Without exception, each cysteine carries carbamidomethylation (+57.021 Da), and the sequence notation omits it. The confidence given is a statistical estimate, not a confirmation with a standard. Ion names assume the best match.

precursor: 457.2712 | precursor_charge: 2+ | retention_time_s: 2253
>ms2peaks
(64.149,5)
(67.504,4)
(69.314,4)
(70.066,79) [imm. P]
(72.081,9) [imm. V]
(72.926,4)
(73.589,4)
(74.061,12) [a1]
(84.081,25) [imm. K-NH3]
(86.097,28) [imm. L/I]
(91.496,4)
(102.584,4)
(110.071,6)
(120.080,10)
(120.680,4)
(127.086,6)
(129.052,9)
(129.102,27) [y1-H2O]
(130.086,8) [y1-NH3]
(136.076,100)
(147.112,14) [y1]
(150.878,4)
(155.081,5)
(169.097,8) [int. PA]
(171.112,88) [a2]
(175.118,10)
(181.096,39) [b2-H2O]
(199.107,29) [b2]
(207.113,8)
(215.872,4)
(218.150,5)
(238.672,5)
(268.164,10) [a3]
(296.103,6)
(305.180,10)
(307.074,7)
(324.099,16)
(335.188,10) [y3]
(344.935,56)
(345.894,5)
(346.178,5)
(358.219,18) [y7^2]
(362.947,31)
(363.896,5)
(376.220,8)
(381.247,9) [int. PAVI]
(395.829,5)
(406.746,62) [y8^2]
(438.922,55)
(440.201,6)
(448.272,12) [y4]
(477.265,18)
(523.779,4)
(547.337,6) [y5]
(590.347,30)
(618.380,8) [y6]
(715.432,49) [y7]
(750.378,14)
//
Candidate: TPPAVISTK - confident
Theoretical neutral mass: 912.5280 Da
Precursor mass error: -0.2 ppm
Share of listed intensity explained: 53%
Backbone bonds with an ion: 7 of 8
Protein match: Spore coat protein (BATR1942_14355, A0ABM5M180)
Species: Bacillus atrophaeus
Precursor neutral mass: 912.528 Da
Apparently also in the isolation window: YCLTASAK, charge 2, m/z 457.23; its peaks: 218.150 is y2, 305.180 is y3, 324.099 is b2, 376.220 is y4, 477.265 is y5, 590.347 is y6, 750.378 is y7

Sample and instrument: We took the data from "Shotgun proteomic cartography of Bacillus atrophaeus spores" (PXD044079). The analysed material came from Bacillus atrophaeus ATCC 9372. Recorded for this sample: strain: ATCC 9372; material: spores; extract: SDS-PAGE single band, trypsin digest. The proteins were cleaved with trypsin. Spectra were acquired on Q Exactive HF.